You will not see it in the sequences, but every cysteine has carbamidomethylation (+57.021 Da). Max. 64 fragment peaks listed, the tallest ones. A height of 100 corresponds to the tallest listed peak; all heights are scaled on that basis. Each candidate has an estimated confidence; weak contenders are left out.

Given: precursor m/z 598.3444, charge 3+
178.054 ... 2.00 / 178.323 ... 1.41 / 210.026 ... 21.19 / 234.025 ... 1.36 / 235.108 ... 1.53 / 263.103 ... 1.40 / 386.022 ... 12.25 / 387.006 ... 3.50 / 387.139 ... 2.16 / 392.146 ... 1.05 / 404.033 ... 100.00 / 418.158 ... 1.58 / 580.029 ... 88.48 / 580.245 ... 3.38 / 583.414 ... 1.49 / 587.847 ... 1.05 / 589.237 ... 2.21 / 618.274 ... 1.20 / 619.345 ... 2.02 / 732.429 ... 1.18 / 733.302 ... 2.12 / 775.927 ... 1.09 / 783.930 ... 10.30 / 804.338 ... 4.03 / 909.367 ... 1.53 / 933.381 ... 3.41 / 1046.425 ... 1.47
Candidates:
1. LLLQVHDELIFEVPK	60%
Observed mass: 1792.011 Da
Fragment ions: y13²⁺ = 783.930 | y5 = 619.345 | y6 = 732.429 | b10²⁺ = 587.847

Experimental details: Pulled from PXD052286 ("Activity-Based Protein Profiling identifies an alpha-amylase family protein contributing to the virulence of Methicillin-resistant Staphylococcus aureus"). Source organism: Staphylococcus aureus. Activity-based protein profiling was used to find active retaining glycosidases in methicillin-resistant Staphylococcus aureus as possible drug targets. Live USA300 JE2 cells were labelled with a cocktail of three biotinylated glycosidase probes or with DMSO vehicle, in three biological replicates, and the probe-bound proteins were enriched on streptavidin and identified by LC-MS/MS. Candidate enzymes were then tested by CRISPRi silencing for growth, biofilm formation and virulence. Experimental condition: strain: USA300 JE2; material: cells; medium: tryptic soy agar with 100 mM MgCl2; time: 24 h growth; extract: streptavidin enrichment of probe-labelled proteins. The digesting enzyme was trypsin. These are CID spectra acquired on LTQ Orbitrap.